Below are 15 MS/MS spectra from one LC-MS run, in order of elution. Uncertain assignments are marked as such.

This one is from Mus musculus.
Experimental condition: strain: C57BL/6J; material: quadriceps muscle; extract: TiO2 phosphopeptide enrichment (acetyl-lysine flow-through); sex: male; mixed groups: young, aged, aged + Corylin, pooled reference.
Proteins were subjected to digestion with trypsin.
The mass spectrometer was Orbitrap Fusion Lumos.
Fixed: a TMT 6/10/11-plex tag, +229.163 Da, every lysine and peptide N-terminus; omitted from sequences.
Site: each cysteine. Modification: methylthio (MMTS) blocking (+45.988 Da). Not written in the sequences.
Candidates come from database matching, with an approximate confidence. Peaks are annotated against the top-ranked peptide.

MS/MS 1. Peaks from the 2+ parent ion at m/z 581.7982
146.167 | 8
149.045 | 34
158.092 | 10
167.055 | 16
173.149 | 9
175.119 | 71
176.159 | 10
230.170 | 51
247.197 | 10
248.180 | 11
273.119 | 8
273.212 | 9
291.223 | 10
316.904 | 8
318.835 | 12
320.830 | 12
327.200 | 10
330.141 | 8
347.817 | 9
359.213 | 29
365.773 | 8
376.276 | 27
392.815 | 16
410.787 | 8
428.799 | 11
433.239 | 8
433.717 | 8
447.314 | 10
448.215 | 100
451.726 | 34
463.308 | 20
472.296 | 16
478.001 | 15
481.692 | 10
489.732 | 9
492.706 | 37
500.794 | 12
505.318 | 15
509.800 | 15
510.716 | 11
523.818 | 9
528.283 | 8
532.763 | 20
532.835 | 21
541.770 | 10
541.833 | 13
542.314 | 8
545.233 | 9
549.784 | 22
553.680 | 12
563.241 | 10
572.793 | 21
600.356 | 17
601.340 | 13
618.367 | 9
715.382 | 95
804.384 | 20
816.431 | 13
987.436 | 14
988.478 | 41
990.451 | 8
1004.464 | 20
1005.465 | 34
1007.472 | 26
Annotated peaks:
175.12  y1 +R
448.22  y4 +TGD
563.24  y5 +N[+0.9840]
804.38  y7 +IQ
359.21  b1 +E
472.30  b2 +I
600.36  b3 +Q
715.38  b4 +N[+0.9840]
816.43  b5 +T
988.48  b7 +GD
158.09  y1-NH3
273.12  y2-NH3
330.14  y3-NH3
545.23  y5-H2O
572.79  parent-H2O^2+
230.17  tag ion
Assignment: EIQN[+0.9840]TGDR
Certainty: 98%

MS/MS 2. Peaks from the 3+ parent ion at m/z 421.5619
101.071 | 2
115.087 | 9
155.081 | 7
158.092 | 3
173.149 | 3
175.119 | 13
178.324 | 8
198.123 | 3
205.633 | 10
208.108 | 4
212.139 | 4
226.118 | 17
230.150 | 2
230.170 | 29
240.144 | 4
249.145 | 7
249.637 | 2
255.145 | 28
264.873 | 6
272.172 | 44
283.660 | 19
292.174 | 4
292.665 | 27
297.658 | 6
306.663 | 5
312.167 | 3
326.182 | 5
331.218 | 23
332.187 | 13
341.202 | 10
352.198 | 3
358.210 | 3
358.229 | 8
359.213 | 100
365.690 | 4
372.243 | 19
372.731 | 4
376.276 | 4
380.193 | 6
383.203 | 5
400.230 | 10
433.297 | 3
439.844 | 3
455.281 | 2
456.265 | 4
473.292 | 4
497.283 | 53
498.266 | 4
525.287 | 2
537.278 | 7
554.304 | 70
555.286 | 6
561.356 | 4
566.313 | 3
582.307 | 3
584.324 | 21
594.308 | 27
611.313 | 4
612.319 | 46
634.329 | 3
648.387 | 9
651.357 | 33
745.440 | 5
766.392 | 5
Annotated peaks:
175.12  y1 +R
272.17  y2 +P
400.23  y3 +Q
497.28  y4 +P
249.15  y4^2+
554.30  y5 +G
651.36  y6 +P
326.18  y6^2+
341.20  b1 +Q[-17.0265]
525.29  b3 +PS
612.32  b4 +S
766.39  b6 +PG
158.09  y1-NH3
255.15  y2-NH3
383.20  y3-NH3
537.28  y5-NH3
634.33  y6-NH3
594.31  b4-H2O
584.32  a4
155.08  int(PG)
198.12  int(PQ-CO)
226.12  int(PQ)
380.19  int(PGPQ)
101.07  immonium Q
230.17  tag ion
Assignment: Q[-17.0265]PSSPGPQPR
Certainty: 50%

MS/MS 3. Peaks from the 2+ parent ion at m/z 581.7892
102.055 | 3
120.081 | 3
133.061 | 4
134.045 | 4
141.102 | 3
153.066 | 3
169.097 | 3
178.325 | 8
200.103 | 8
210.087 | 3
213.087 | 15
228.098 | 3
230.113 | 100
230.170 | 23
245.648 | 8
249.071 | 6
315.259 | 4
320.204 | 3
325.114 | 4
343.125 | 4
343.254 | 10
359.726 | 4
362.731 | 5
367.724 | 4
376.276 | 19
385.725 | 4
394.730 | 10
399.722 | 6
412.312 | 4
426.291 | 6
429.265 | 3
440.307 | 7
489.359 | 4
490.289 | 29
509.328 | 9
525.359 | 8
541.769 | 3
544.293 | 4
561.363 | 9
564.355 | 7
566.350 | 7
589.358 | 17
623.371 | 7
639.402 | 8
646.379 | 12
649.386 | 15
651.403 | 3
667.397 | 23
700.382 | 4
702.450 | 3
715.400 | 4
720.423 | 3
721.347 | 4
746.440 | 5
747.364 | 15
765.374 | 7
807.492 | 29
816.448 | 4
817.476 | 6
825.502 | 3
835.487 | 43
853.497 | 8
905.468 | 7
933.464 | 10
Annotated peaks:
133.06  y1 +N
230.11  y2 +P
440.31  b2 +PL
765.37  b5 +S[+79.9663]GT
933.46  b7 +PA
213.09  y2-NH3
509.33  b3-H3PO4
566.35  b4-H3PO4
667.40  b5-H3PO4
747.36  b5-H2O
835.49  b7-H3PO4
412.31  a2
905.47  a7
230.17  tag ion
Assignment: PLS[+79.9663]GTPAPN
Certainty: 95%
Other candidates: PLSGT[+79.9663]PAPN, 5%

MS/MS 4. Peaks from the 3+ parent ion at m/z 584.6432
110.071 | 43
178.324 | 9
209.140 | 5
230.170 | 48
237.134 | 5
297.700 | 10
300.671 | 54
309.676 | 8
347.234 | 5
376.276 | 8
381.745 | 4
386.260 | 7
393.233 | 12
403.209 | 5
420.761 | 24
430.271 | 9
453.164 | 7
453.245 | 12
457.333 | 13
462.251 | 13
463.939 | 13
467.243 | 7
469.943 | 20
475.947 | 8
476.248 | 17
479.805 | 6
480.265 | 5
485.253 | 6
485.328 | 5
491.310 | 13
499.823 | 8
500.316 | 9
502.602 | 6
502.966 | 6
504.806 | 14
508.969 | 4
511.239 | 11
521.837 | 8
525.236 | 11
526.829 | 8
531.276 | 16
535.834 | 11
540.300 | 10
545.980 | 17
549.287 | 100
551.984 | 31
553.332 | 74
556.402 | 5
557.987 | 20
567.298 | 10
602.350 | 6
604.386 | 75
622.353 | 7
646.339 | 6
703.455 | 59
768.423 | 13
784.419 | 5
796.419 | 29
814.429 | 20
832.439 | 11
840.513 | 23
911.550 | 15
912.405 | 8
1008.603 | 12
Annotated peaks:
604.39  y3 +KVE
703.46  y4 +V
840.51  y5 +H
420.76  y5^2+
911.55  y6 +A
1008.60  y7 +P
504.81  y7^2+
553.33  y8^2+ +P
393.23  b1 +Y
480.27  b2 +S
912.41  b6
525.24  b7^2+ +H
462.25  b2-H2O
549.29  b3-H3PO4
646.34  b4-H3PO4
814.43  b6-H3PO4
476.25  b7-H3PO4^2+
551.98  parent-H3PO4^3+
209.14  int(HV-CO)
237.13  int(HV)
403.21  int(PPAH)
457.33  int(VK)
556.40  int(VKV)
110.07  immonium H
230.17  tag ion
Assignment: YSS[+79.9663]PPAHVKVE
Certainty: 95%

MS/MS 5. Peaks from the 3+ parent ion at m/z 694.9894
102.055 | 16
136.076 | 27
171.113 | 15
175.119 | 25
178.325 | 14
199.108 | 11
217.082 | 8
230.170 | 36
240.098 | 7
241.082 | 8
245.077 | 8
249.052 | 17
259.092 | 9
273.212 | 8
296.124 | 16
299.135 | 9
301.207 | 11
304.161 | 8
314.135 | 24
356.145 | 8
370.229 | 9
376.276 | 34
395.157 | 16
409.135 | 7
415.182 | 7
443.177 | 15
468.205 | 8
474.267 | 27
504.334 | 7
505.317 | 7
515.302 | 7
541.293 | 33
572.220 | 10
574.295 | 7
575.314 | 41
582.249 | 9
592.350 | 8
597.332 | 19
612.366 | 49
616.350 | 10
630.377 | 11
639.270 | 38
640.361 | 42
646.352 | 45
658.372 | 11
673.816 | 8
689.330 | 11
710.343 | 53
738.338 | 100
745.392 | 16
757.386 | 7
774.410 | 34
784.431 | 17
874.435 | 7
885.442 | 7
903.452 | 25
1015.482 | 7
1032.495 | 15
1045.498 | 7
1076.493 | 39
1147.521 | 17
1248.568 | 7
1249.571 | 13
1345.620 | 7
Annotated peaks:
175.12  y1 +R
304.16  y2 +E
474.27  y4 +GL
575.31  y5 +T
646.35  y6 +A
774.41  y7 +Q
903.45  y8 +E
1032.50  y9 +E
1147.52  y10 +D
1248.57  y11 +T
1345.62  y12 +P
301.21  b1 +A
468.21  b2 +S[+79.9663]
582.25  b4 +GG
639.27  b5 +G
738.34  b6 +V
757.39  y7-NH3
885.44  y8-H2O
370.23  b2-H3PO4
541.29  b5-H3PO4
640.36  b6-H3PO4
273.21  a1
710.34  a6
171.11  int(GL)
199.11  int(PT)
217.08  int(TD)
241.08  int(EE-H2O)
245.08  int(DE)
259.09  int(EE)
296.12  int(PTD-H2O)
314.14  int(PTD)
443.18  int(PTDE)
572.22  int(PTDEE)
102.06  immonium E
230.17  tag ion
Assignment: AS[+79.9663]GGGVPTDEEQATGLER
Certainty: 99%

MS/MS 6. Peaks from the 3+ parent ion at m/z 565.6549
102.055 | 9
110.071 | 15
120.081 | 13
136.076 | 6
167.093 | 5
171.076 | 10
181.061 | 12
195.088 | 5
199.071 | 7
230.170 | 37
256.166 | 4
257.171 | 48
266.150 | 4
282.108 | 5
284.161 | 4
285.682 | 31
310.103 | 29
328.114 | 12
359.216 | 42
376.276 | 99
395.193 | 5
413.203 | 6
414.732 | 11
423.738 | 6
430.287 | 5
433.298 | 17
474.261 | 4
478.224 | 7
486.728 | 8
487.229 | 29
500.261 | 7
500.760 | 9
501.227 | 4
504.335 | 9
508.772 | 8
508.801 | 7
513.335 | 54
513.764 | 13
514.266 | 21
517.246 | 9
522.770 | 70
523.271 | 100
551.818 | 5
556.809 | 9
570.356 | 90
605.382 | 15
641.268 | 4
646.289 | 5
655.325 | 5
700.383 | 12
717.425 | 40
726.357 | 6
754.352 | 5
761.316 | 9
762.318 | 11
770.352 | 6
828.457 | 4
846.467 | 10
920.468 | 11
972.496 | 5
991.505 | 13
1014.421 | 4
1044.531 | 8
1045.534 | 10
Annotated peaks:
376.28  y1 +K
433.30  y2 +G
504.34  y3 +A
605.38  y4 +T
430.29  b2 +SL
700.38  b6
920.47  b8 +YG
991.51  b9 +A
136.08  immonium Y
230.17  tag ion
Assignment: SLS[-18.0106]GSGYGAVTAGK
Certainty: 40%
Other candidates: SLSGS[-18.0106]GYGAVTAGK, 40%

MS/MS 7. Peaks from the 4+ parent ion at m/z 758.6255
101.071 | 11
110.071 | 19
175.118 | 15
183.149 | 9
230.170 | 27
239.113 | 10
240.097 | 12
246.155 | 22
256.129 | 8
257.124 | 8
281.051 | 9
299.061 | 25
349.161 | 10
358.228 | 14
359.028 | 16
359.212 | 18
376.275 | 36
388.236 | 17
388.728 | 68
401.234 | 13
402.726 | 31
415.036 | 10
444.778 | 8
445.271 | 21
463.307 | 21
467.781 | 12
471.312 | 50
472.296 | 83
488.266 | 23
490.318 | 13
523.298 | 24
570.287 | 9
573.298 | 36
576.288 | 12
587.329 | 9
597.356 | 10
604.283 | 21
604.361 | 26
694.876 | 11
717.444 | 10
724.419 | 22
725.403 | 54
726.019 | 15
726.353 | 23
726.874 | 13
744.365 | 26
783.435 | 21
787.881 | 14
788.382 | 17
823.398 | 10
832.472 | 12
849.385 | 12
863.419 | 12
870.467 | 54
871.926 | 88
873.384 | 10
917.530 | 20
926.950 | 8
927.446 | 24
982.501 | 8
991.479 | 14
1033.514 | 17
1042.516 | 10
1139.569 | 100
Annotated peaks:
175.12  y1 +R
246.16  y2 +A
573.30  y5 +PTE
783.44  y7 +PL
870.47  y8 +S
1042.52  y10 +GD
1139.57  y11 +P
570.29  y11^2+
744.37  y14^2+ +PNH
787.88  y15^2+ +S
823.40  y16^2+ +A
871.93  y17^2+ +P
358.23  b1 +Q
471.31  b2 +I
863.42  y17-NH3^2+
926.95  y18-H2O^2+
927.45  y18-NH3^2+
991.48  y19-NH3^2+
724.42  b5-H3PO4
256.13  int(PAS)
257.12  int(QQ)
349.16  int(PNH)
604.28  int(PASPNH)
101.07  immonium Q
110.07  immonium H
230.17  tag ion
788.38  y15^2+ M+1
Assignment: QIPSS[+79.9663]PLQQPASPNHPGDSPLPTEAR as its M+1 isotope
Certainty: 50%
Other candidates: Q[+0.9840]IPS[+79.9663]SPLQQPASPNHPGDSPLPTEAR, 35%; QIPS[+79.9663]SPLQQPASPNHPGDSPLPTEAR as its M+1 isotope, 10%

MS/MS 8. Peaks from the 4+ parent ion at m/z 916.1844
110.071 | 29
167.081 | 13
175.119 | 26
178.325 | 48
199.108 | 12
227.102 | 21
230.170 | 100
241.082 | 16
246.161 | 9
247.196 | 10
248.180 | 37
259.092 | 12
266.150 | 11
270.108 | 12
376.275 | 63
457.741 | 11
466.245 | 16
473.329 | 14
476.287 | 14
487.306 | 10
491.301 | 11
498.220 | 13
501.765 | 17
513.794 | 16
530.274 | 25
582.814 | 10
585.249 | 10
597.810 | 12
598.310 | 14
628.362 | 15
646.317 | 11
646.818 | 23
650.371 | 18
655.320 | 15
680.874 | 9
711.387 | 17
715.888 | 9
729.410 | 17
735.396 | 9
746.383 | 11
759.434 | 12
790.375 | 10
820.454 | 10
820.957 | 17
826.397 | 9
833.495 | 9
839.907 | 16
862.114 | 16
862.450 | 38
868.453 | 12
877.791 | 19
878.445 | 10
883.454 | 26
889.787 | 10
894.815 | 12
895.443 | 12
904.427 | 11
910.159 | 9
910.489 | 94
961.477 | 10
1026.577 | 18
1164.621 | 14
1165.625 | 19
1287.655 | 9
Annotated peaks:
376.28  y1 +K
491.30  y2 +D
628.36  y3 +H
729.41  y4 +T
1026.58  y7 +PSL
513.79  y7^2+
487.31  b3 +SLG
650.37  b4 +Y
466.25  b7^2+ +HSG
501.77  b8^2+ +A
530.27  b9^2+ +G
655.32  b11^2+ +YS
878.45  y14-H3PO4^2+
646.32  b11-H2O^2+
270.11  int(PDG)
498.22  int(PDGVE)
110.07  immonium H
230.17  tag ion
646.82  b11-H2O^2+ M+1
Assignment: SLGYHSGAGYSPDGVEPIS[+79.9663]PVSS[+79.9663]PSLTHDK as its M+2 isotope
Certainty: 40%
Other candidates: SLGYHSGAGYS[+79.9663]PDGVEPIS[+79.9663]PVSSPSLTHDK as its M+2 isotope, 15%; SLGYHSGAGYS[+79.9663]PDGVEPISPVSS[+79.9663]PSLTHDK as its M+2 isotope, 10%; SLGYHSGAGYSPDGVEPISPVS[+79.9663]S[+79.9663]PSLTHDK as its M+2 isotope, 10%

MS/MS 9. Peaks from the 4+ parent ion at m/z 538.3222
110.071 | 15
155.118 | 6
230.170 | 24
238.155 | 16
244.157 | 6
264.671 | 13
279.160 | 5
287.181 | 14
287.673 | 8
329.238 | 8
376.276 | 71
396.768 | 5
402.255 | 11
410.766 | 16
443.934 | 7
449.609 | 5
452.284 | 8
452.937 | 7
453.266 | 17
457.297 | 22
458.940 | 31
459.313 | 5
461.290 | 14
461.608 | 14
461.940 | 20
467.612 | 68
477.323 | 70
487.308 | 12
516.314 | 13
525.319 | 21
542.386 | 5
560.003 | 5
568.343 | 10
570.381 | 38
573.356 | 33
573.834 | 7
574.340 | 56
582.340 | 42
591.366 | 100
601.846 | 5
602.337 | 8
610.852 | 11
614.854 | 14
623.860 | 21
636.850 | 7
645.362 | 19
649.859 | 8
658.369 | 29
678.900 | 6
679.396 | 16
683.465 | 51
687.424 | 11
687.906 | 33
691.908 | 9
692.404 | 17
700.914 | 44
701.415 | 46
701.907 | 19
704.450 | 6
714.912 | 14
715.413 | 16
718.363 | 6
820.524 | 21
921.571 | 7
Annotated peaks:
376.28  y1 +K
477.32  y2 +T
591.37  y3 +N
704.45  y4 +I
329.24  b1 +V
457.30  b2 +Q
570.38  b3 +L
683.47  b4 +L
820.52  b5 +H
410.77  b5^2+
921.57  b6 +T
461.29  b6^2+
525.32  b7^2+ +Q
582.34  b8^2+ +N
623.86  b9^2+ +T[-18.0106]
459.31  y2-H2O
573.36  y3-H2O
574.34  y3-NH3
287.18  y3-H2O^2+
287.67  y3-NH3^2+
687.42  y4-NH3
402.26  b5-NH3^2+
452.28  b6-H2O^2+
516.31  b7-H2O^2+
614.85  b9-H2O^2+
658.37  b10-H2O^2+
714.91  b11-H2O^2+
542.39  a3
110.07  immonium H
230.17  tag ion
715.41  b11-H2O^2+ M+1
Assignment: VQLLHTQNT[-18.0106]SLINTK
Certainty: 70%
Other candidates: VQLLHTQNTS[-18.0106]LINTK, 15%

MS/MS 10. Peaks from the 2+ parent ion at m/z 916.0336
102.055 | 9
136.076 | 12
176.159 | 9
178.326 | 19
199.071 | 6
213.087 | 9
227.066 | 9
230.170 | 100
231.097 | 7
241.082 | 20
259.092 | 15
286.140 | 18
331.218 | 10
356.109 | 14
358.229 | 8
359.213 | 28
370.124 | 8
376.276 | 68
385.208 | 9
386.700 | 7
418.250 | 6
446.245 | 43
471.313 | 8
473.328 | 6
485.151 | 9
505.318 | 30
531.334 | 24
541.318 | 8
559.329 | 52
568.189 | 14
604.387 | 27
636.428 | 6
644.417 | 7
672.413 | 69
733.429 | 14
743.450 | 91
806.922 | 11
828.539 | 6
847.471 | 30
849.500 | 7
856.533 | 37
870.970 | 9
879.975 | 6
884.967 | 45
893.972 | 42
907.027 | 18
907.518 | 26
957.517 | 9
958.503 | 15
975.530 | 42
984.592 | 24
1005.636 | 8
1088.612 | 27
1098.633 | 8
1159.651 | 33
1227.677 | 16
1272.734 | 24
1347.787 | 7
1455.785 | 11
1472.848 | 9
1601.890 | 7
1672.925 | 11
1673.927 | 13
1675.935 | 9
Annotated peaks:
376.28  y1 +K
505.32  y2 +E
604.39  y3 +V
733.43  y4 +E
847.47  y5 +N
975.53  y6 +Q
1088.61  y7 +I
1159.65  y8 +A
1272.73  y9 +L
1472.85  y11 +SI
359.21  b1 +Q[+0.9840]
446.25  b2 +S
559.33  b3 +I
672.41  b4 +L
743.45  b5 +A
856.53  b6 +I
984.59  b7 +Q
1098.63  b8 +N
1227.68  b9 +E
1455.79  b11 +VE
957.52  y6-H2O
958.50  y6-NH3
541.32  b3-H2O
331.22  a1
418.25  a2
531.33  a3
644.42  a4
828.54  a6
907.03  parent-H2O^2+
907.52  parent-NH3^2+
102.06  immonium E
230.17  tag ion
Assignment: Q[+0.9840]SILAIQNEVEK
Certainty: 99%

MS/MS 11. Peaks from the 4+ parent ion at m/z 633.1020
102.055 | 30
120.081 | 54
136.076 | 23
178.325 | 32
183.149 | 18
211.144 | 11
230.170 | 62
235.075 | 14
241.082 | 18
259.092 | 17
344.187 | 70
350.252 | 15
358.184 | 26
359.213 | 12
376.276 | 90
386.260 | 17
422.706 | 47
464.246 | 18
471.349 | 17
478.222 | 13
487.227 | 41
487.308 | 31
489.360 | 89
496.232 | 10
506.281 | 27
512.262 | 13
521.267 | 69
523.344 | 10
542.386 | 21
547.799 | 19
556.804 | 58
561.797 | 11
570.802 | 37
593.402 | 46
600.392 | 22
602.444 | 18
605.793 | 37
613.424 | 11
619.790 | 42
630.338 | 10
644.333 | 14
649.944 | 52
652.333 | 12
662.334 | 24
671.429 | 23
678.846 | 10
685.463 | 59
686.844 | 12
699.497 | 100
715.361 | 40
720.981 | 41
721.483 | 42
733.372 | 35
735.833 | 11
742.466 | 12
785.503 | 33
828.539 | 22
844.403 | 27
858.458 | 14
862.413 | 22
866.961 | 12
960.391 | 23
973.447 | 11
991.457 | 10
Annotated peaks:
376.28  y1 +K
489.36  y2 +I
602.44  y3 +I
699.50  y4 +P
350.25  y4^2+
828.54  y5 +E
593.40  y6^2+ +K
649.94  y7^2+ +L
685.46  y8^2+ +A
720.98  y9^2+ +A
785.50  y10^2+ +E
359.21  b1 +Q[+0.9840]
506.28  b2 +F
960.39  b6
471.35  y2-H2O
662.33  b4-H3PO4
733.37  b5-H3PO4
862.41  b6-H3PO4
991.46  b7-H3PO4
866.96  b12-H3PO4^2+
183.15  int(PI-CO)
211.14  int(PI)
241.08  int(EE-H2O)
259.09  int(EE)
487.31  int(KE)
542.39  int(ALK)
600.39  int(LKE)
613.42  int(AALK)
671.43  int(ALKE)
102.06  immonium E
120.08  immonium F
230.17  tag ion
721.48  y9^2+ M+1
Assignment: Q[+0.9840]FS[+79.9663]SAEEAALKEPIIK
Certainty: 90%

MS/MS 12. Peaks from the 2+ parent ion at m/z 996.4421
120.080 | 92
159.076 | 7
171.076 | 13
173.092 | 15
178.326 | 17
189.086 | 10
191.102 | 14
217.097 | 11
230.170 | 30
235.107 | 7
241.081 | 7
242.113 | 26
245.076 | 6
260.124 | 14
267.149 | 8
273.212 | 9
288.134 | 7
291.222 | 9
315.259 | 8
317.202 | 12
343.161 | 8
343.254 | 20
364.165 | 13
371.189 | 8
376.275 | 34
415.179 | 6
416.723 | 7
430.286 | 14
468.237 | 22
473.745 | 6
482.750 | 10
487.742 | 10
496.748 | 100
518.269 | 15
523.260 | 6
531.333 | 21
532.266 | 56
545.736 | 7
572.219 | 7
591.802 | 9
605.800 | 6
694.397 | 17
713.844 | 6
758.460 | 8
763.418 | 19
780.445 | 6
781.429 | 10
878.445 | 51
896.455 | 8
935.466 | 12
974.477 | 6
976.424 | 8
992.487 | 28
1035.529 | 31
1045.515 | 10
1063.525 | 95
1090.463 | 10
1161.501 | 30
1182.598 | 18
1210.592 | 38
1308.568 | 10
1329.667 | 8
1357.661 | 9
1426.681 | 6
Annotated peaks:
191.10  y2 +TA
343.25  b1 +L
430.29  b2 +S
531.33  b3 +T
694.40  b4 +Y
976.42  b6 +S[+79.9663]D
1090.46  b8 +GG
1161.50  b9 +A
1308.57  b10 +F
173.09  y2-H2O
260.12  y3-H2O
763.42  b5-H3PO4
878.45  b6-H3PO4
935.47  b7-H3PO4
992.49  b8-H3PO4
1063.53  b9-H3PO4
1210.59  b10-H3PO4
1357.66  b11-H3PO4
315.26  a1
159.08  int(SA)
171.08  int(ST-H2O)
189.09  int(ST)
217.10  int(FS-H2O)
235.11  int(FS)
120.08  immonium F
230.17  tag ion
Assignment: LSTYS[+79.9663]DGGAFFSATSTA
Certainty: 99%

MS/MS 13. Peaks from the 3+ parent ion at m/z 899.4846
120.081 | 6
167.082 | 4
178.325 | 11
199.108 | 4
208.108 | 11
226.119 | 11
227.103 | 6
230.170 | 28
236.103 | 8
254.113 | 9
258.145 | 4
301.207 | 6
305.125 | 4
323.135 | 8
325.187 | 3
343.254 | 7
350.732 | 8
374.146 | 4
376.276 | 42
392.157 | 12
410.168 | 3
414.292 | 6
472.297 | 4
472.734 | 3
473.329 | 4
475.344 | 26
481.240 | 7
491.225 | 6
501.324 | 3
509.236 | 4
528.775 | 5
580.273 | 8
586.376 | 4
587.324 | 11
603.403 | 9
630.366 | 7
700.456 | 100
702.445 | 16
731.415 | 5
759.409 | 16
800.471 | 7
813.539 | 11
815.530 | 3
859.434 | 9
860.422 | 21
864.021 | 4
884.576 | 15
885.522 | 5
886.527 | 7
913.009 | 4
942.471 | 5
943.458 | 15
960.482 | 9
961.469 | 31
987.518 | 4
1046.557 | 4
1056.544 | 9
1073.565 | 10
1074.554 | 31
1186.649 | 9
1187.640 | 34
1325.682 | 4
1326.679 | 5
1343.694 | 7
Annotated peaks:
376.28  y1 +K
475.34  y2 +V
603.40  y3 +Q
700.46  y4 +P
350.73  y4^2+
813.54  y5 +L
884.58  y6 +A
343.25  b1 +I
472.30  b2 +Q[+0.9840]
587.32  b3 +D
860.42  b6 +TGD
961.47  b7 +T
1074.55  b8 +I
1187.64  b9 +L
586.38  y3-NH3
943.46  b7-H2O
1056.54  b8-H2O
1343.69  b11-H3PO4
1046.56  a8
226.12  int(PQ)
258.15  int(SVA)
325.19  int(PQV)
230.17  tag ion
Assignment: IQ[+0.9840]DTGDTILS[+79.9663]SPSSVALPQVK as its M+1 isotope
Certainty: 90%

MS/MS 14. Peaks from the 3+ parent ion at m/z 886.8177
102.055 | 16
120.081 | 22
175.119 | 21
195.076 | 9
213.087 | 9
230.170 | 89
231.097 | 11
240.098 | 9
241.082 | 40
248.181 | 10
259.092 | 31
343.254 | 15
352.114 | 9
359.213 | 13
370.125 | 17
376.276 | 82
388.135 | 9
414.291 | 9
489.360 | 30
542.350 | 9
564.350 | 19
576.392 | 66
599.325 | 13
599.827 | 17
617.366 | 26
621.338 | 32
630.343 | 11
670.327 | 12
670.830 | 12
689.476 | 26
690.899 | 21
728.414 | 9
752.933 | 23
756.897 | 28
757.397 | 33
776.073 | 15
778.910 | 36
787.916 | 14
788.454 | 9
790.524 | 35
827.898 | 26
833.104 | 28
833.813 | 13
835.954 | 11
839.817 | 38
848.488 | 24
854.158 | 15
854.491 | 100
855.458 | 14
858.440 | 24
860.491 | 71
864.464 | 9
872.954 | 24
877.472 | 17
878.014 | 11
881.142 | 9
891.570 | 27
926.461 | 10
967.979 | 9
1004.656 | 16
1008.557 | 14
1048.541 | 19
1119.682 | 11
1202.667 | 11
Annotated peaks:
376.28  y1 +K
489.36  y2 +I
576.39  y3 +S
689.48  y4 +L
790.52  y5 +T
891.57  y6 +T
1004.66  y7 +L
1119.68  y8 +D
359.21  b1 +Q[+0.9840]
670.33  b9^2+
827.90  b12^2+ +SLD
621.34  b9-H3PO4^2+
778.91  b12-H3PO4^2+
854.16  parent-H3PO4^3+
881.14  parent-NH3^3+
230.17  tag ion
670.83  b9^2+ M+1
Assignment: Q[+0.9840]TTRINVT[+79.9663]DSLDLTTLSIK
Certainty: 85%
Other candidates: QTTRIN[+0.9840]VT[+79.9663]DSLDLTTLSIK, 5%

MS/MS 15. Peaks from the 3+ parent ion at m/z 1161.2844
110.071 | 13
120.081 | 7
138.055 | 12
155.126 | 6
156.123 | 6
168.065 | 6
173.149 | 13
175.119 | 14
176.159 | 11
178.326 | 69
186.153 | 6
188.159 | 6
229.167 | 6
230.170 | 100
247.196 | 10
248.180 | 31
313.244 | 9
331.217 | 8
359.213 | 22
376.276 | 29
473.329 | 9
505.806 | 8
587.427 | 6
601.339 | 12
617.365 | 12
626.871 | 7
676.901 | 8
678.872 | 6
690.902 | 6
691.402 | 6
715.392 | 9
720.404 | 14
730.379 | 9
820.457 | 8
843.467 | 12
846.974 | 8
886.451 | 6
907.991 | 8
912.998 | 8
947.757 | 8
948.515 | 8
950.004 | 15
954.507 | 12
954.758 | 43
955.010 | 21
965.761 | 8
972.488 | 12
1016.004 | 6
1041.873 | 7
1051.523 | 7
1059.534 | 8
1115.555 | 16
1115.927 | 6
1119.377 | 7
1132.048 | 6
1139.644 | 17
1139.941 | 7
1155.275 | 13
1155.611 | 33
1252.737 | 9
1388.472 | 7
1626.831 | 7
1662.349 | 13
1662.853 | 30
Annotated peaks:
376.28  y1 +K
505.81  y4^2+ +M[+31.9898]NK
1139.64  y5 +E
1252.74  y6 +I
626.87  y6^2+
690.90  y7^2+ +Q
820.46  y10^2+ +TSA
913.00  y13^2+ +GGA
948.52  y14^2+ +A
1041.87  y24^3+
359.21  b1 +E
601.34  b3 +LE
730.38  b4 +E
843.47  b5 +I
1059.53  b7 +SE
886.45  b14^2+
972.49  b16^2+ +AT
1016.00  b17^2+ +S
1051.52  b18^2+ +A
1115.56  b19^2+ +Q
846.97  y11-H2O^2+
331.22  a1
1155.28  parent-H2O^3+
1155.61  parent-NH3^3+
230.17  tag ion
691.40  y7^2+ M+1
Assignment: ELEEISERLEEAGGATSAQIEM[+31.9898]NKK
Certainty: 90%